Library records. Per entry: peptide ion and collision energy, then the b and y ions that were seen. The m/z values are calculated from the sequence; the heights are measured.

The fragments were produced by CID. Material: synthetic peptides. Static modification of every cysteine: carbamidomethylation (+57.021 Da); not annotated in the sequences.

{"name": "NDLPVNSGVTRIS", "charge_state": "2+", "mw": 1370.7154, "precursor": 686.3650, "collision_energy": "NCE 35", "mz": [219.134, 230.077, 343.161, 360.206, 375.235, 417.227, 440.214, 466.762, 476.283, 515.288, 539.282, 571.830, 575.351, 577.302, 629.344, 632.373, 633.844, 653.325, 719.405, 740.357, 797.379, 833.448, 896.447, 932.516, 997.495, 1029.569, 1142.653, 1153.596, 1257.680], "intensity": [1, 5, 33, 1, 4, 1, 1, 1, 11, 20, 4, 29, 2, 37, 2, 9, 36, 3, 7, 2, 1, 11, 6, 2, 2, 100, 4, 6, 1], "ann": ["y2", "b2", "b3", "y7 2+", "y3", "y8 2+", "b4", "y9 2+", "y4", "y10 2+", "b5", "y11 2+", "y5", "b11 2+", "y12 2+", "y6", "b12 2+", "b6", "y7", "b7", "b8", "y8", "b9", "y9", "b10", "y10", "y11", "b11", "y12"]}

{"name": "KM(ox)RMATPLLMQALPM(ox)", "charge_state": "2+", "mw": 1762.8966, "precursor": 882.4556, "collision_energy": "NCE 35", "mz": [263.106, 276.138, 376.190, 432.239, 447.227, 473.254, 563.279, 575.286, 595.316, 634.316, 659.346, 694.864, 706.326, 735.364, 751.406, 799.933, 818.408, 819.410, 932.494, 945.501, 1029.547, 1058.585, 1130.595, 1189.625, 1201.632, 1317.684, 1388.721, 1501.805, 1598.858, 1635.809], "intensity": [27, 1, 5, 2, 3, 3, 1, 5, 6, 9, 1, 11, 7, 8, 100, 58, 91, 11, 1, 7, 10, 8, 1, 9, 1, 7, 11, 77, 6, 1], "ann": ["y2", "b2", "y3", "b3", "y4", "b8 2+", "b4", "y5", "b10 2+", "b5", "b11 2+", "b12 2+", "y6", "b6", "b13 2+", "b14 2+", "y14 2+", "y7", "y8", "b8", "y9", "b9", "y10", "b10", "y11", "b11", "b12", "b13", "b14", "y14"]}

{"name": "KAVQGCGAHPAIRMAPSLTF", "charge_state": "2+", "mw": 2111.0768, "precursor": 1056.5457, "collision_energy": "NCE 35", "mz": [427.266, 467.250, 539.267, 553.805, 564.303, 602.331, 635.340, 644.318, 670.861, 701.340, 706.379, 739.379, 766.380, 772.377, 774.898, 823.424, 843.416, 866.940, 907.445, 909.436, 922.482, 923.482, 956.980, 974.006, 992.498, 1006.489, 1035.566, 1077.526, 1106.603, 1190.610, 1203.655, 1340.714, 1346.711, 1411.751, 1468.773, 1477.751, 1548.789, 1628.804, 1645.841, 1685.825, 1813.884], "intensity": [1, 4, 1, 1, 3, 1, 3, 2, 2, 3, 1, 4, 1, 4, 6, 3, 3, 3, 4, 34, 7, 9, 2, 100, 76, 3, 1, 1, 4, 1, 27, 7, 2, 1, 4, 2, 6, 1, 1, 3, 1], "ann": ["b4", "y4", "b11 2+", "y10 2+", "y5", "y11 2+", "y6", "b6", "y12 2+", "b7", "y13 2+", "b14 2+", "y7", "b8", "b15 2+", "b16 2+", "y16 2+", "b17 2+", "y17 2+", "b9", "y8", "b18 2+", "y18 2+", "b19 2+", "y19 2+", "b10", "y9", "b11", "y10", "b12", "y11", "y12", "b13", "y13", "y14", "b14", "b15", "y15", "b16", "y16", "y17"]}

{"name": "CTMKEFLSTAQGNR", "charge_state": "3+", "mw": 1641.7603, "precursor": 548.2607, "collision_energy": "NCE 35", "mz": [175.119, 237.625, 261.114, 262.086, 273.143, 289.162, 323.667, 325.635, 346.183, 367.183, 393.126, 399.170, 423.725, 455.712, 474.242, 497.259, 499.228, 521.221, 545.279, 585.270, 625.828, 646.327, 649.299, 650.264, 677.810, 691.348, 733.359, 797.332, 846.443, 910.416, 997.448, 1098.496, 1169.533], "intensity": [3, 3, 2, 6, 5, 5, 13, 1, 66, 21, 3, 8, 3, 58, 100, 1, 34, 8, 3, 39, 5, 30, 66, 10, 12, 12, 41, 20, 2, 32, 12, 4, 3], "ann": ["y1", "y4 2+", "b4 2+", "b2", "y5 2+", "y2", "y6 2+", "b5 2+", "y3", "y7 2+", "b3", "b6 2+", "y8 2+", "b7 2+", "y4", "y9 2+", "b8 2+", "b4", "y5", "b10 2+", "y11 2+", "y6", "b11 2+", "b5", "b12 2+", "y12 2+", "y7", "b6", "y8", "b7", "b8", "b9", "b10"]}

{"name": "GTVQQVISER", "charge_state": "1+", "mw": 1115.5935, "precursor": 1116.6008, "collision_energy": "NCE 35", "mz": [386.203, 391.194, 504.278, 514.262, 603.346, 613.330, 726.414, 731.405, 813.446, 859.463, 942.489, 958.532, 1059.579], "intensity": [19, 56, 56, 48, 81, 100, 94, 70, 36, 48, 39, 60, 11], "ann": ["b4", "y3", "y4", "b5", "y5", "b6", "b7", "y6", "b8", "y7", "b9", "y8", "y9"]}

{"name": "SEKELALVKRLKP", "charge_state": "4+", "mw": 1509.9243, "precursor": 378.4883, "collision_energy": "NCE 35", "mz": [116.071, 173.092, 179.128, 214.487, 217.082, 237.613, 244.166, 247.510, 257.179, 285.204, 294.155, 308.883, 321.227, 329.674, 333.534, 345.177, 346.578, 357.250, 370.761, 386.216, 423.263, 427.303, 432.290, 435.750, 462.821, 465.961, 474.219, 475.305, 499.798, 513.351, 519.363, 583.885, 587.304, 634.390, 641.446, 647.932, 658.341, 698.438, 712.453, 740.514, 771.425, 853.598, 870.493, 924.635], "intensity": [7, 1, 1, 1, 12, 2, 1, 3, 1, 24, 5, 29, 11, 8, 1, 6, 24, 1, 30, 1, 1, 100, 57, 1, 94, 28, 33, 11, 1, 1, 10, 5, 14, 1, 3, 1, 10, 1, 1, 2, 1, 1, 1, 1], "ann": ["y1", "b3 2+", "y3 2+", "y5 3+", "b2", "b4 2+", "y2", "y6 3+", "y4 2+", "y7 3+", "b5 2+", "y8 3+", "y5 2+", "b6 2+", "b9 3+", "b3", "y9 3+", "y3", "y6 2+", "b7 2+", "b11 3+", "y7 2+", "y11 3+", "b8 2+", "y8 2+", "b12 3+", "b4", "y12 3+", "b9 2+", "y4", "y9 2+", "y10 2+", "b5", "b11 2+", "y5", "y11 2+", "b6", "b12 2+", "y12 2+", "y6", "b7", "y7", "b8", "y8"]}

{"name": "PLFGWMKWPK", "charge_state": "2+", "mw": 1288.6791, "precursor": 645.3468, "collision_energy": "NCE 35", "mz": [211.144, 244.166, 345.194, 358.213, 415.234, 430.245, 438.233, 466.744, 523.768, 540.278, 558.340, 572.294, 596.820, 601.313, 689.380, 732.354, 860.449, 875.460, 932.481, 1046.528, 1079.550, 1143.581, 1192.634], "intensity": [17, 38, 1, 14, 8, 50, 5, 4, 7, 83, 22, 16, 50, 38, 32, 22, 43, 23, 63, 93, 100, 7, 7], "ann": ["b2", "y2", "y5 2+", "b3", "b4", "y3", "y6 2+", "y7 2+", "b8 2+", "y8 2+", "y4", "b9 2+", "y9 2+", "b5", "y5", "b6", "b7", "y6", "y7", "b8", "y8", "b9", "y9"]}

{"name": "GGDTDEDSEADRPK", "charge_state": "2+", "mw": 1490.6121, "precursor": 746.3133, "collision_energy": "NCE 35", "mz": [230.077, 244.166, 331.125, 400.267, 446.152, 459.220, 515.294, 523.741, 575.194, 586.331, 624.734, 631.778, 673.261, 689.292, 690.221, 715.373, 717.803, 777.253, 802.405, 906.296, 917.432, 1046.475, 1092.360, 1161.502, 1248.461, 1262.550], "intensity": [2, 16, 8, 55, 14, 4, 19, 13, 10, 46, 7, 100, 16, 27, 22, 60, 2, 5, 79, 20, 45, 37, 28, 26, 42, 2], "ann": ["b3", "y2", "b4", "y3", "b5", "y8 2+", "y4", "y9 2+", "b6", "y5", "b12 2+", "y11 2+", "b13 2+", "y12 2+", "b7", "y6", "y13 2+", "b8", "y7", "b9", "y8", "y9", "b11", "y10", "b12", "y11"]}

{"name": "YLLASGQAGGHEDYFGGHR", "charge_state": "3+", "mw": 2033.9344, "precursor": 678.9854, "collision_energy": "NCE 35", "mz": [277.155, 368.680, 390.239, 426.193, 426.221, 461.276, 490.715, 528.267, 548.308, 559.244, 573.289, 592.788, 605.329, 616.266, 650.302, 651.784, 715.813, 731.833, 733.388, 736.353, 744.324, 787.840, 804.425, 805.368, 823.359, 851.379, 862.389, 879.901, 918.468, 930.919, 936.443, 980.422, 1055.527, 1299.596, 1430.620], "intensity": [15, 1, 6, 2, 2, 3, 1, 2, 3, 1, 4, 2, 1, 4, 3, 7, 1, 1, 1, 1, 9, 38, 1, 1, 53, 1, 1, 100, 2, 3, 2, 1, 1, 1, 1], "ann": ["b2", "y6 2+", "b3", "y7 2+", "y4", "b4", "y8 2+", "b11 2+", "b5", "y9 2+", "y5", "b12 2+", "b6", "y11 2+", "b13 2+", "y12 2+", "y13 2+", "b14 2+", "b7", "y6", "y14 2+", "y15 2+", "b8", "b15 2+", "y16 2+", "y7", "b17 2+", "y17 2+", "b10", "b18 2+", "y18 2+", "y8", "b11", "b13", "y13"]}

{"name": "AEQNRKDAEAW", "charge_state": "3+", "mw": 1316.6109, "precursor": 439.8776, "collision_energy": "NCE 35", "mz": [201.087, 205.097, 276.134, 300.148, 329.146, 360.172, 364.196, 405.177, 421.709, 443.188, 457.228, 476.214, 495.244, 521.749, 557.268, 559.273, 591.241, 599.290, 623.794, 719.336, 727.385, 842.411, 913.449], "intensity": [2, 14, 4, 1, 1, 1, 1, 1, 3, 1, 3, 1, 1, 16, 100, 11, 1, 1, 1, 1, 1, 1, 1], "ann": ["b2", "y1", "y2", "b5 2+", "b3", "y6 2+", "b6 2+", "y3", "b7 2+", "b4", "b8 2+", "y4", "y8 2+", "b9 2+", "b10 2+", "y9 2+", "y5", "b5", "y10 2+", "y6", "b6", "b7", "b8"]}

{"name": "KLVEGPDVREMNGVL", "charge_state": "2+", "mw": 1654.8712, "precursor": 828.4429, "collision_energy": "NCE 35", "mz": [242.186, 288.192, 341.255, 370.203, 470.297, 527.319, 533.275, 565.287, 624.372, 627.829, 662.318, 684.851, 713.361, 739.398, 762.896, 764.395, 818.419, 838.467, 917.487, 994.568, 1032.514, 1123.611, 1129.567, 1186.589, 1254.651, 1315.631, 1414.699, 1425.715, 1524.784, 1527.784], "intensity": [1, 1, 2, 1, 5, 1, 1, 1, 1, 2, 1, 4, 5, 13, 100, 3, 11, 1, 18, 1, 4, 2, 6, 14, 1, 5, 3, 1, 1, 2], "ann": ["b2", "y3", "b3", "b7 2+", "b4", "b5", "y5", "y10 2+", "b6", "b11 2+", "y6", "b12 2+", "b13 2+", "b7", "b14 2+", "y14 2+", "y7", "b8", "y8", "b9", "y9", "b10", "y10", "y11", "b11", "y12", "y13", "b13", "b14", "y14"]}

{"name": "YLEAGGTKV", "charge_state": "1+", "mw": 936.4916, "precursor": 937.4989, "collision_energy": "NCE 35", "mz": [277.155, 347.229, 404.250, 406.197, 461.272, 477.234, 532.309, 534.256, 591.277, 661.352, 692.325, 774.436, 820.420], "intensity": [4, 9, 18, 10, 46, 13, 100, 16, 18, 48, 52, 11, 72], "ann": ["b2", "y3", "y4", "b3", "y5", "b4", "y6", "b5", "b6", "y7", "b7", "y8", "b8"]}

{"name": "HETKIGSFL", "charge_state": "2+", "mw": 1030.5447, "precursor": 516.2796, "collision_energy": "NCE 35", "mz": [267.109, 279.170, 305.171, 332.705, 366.202, 368.156, 377.198, 383.229, 423.224, 447.750, 450.732, 496.251, 536.308, 609.336, 664.403, 666.357, 753.389, 765.451, 894.493, 900.457], "intensity": [55, 14, 1, 1, 2, 13, 6, 1, 3, 1, 65, 6, 7, 7, 9, 6, 9, 100, 51, 6], "ann": ["b2", "y2", "b5 2+", "y6 2+", "y3", "b3", "b7 2+", "y7 2+", "y4", "y8 2+", "b8 2+", "b4", "y5", "b5", "y6", "b6", "b7", "y7", "y8", "b8"]}

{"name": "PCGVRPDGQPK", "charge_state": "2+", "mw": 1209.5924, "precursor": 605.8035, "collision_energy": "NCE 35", "mz": [244.166, 258.091, 315.112, 321.166, 372.224, 399.217, 414.181, 429.246, 448.751, 484.224, 532.751, 544.273, 557.277, 570.282, 641.325, 667.334, 782.361, 797.426, 839.383, 896.495, 953.516, 967.441, 1064.494, 1113.547], "intensity": [52, 4, 1, 1, 3, 2, 6, 73, 3, 13, 20, 11, 32, 67, 53, 2, 92, 7, 11, 1, 11, 100, 1, 3], "ann": ["y2", "b2", "b3", "y6 2+", "y3", "y7 2+", "b4", "y4", "y8 2+", "b9 2+", "b10 2+", "y5", "y10 2+", "b5", "y6", "b6", "b7", "y7", "b8", "y8", "y9", "b9", "b10", "y10"]}